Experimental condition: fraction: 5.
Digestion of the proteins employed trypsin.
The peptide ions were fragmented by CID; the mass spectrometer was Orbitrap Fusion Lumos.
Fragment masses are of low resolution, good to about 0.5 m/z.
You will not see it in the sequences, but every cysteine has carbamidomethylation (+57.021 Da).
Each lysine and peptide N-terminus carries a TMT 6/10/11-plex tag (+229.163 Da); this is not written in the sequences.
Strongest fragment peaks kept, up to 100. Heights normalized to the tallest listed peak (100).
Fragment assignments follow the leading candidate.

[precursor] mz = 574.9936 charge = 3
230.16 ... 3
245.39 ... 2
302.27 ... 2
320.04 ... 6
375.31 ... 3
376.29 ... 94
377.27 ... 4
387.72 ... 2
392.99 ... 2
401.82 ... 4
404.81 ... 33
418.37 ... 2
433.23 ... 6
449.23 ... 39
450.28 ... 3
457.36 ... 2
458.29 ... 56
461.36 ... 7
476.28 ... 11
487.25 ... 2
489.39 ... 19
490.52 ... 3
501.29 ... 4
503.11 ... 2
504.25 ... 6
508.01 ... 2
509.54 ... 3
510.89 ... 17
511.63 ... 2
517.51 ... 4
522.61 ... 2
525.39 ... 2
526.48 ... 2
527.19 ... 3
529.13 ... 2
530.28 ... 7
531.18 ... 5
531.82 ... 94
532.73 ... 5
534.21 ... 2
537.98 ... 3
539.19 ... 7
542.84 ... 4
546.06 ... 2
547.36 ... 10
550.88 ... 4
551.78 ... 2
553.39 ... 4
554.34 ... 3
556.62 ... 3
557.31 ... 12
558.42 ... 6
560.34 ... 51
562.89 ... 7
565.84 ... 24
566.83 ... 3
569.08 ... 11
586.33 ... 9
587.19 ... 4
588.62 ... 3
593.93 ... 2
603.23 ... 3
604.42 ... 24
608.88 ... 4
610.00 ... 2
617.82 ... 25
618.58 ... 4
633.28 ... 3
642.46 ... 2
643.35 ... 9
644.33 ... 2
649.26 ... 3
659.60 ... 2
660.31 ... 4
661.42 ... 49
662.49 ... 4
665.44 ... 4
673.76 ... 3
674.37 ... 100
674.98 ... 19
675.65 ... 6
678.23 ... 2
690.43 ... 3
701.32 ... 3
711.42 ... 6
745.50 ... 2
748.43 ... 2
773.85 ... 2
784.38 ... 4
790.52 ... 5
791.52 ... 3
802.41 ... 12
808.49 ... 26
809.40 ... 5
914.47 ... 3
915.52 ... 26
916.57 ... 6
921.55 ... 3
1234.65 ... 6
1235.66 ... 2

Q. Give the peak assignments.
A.
- y1, 376.29
- y1 13C, 377.27
- y5++, 404.81
- b7-H2O++, 449.23
- b7++, 458.29
- y6++, 461.36
- b3, 487.25
- y2, 489.39
- y2 13C, 490.52
- b8++, 531.82
- b9++, 560.34
- b4, 586.33
- b4 13C, 587.19
- y3, 604.42
- b10++, 617.82
- y4-H2O, 643.35
- y4-H2O 13C, 644.33
- y4, 661.42
- y4 13C, 662.49
- b11++, 674.37
- b5, 701.32
- b6-H2O, 784.38
- y5-H2O, 790.52
- b6, 802.41
- y5, 808.49
- y5 13C, 809.40
- b7, 915.52
- b7 13C, 916.57
- y6, 921.55
- b10, 1234.65
- b10 13C, 1235.66

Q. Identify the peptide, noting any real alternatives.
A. DAAVDTLFGDLK (99%)

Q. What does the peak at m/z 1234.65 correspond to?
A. The peak at m/z 1234.65 comes from b10, that is, the first 10 residues (DAAVDTLFGD), charge 1+.

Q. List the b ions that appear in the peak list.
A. b3, b4, b5, b6, b7, b8, b9, b10 and b11.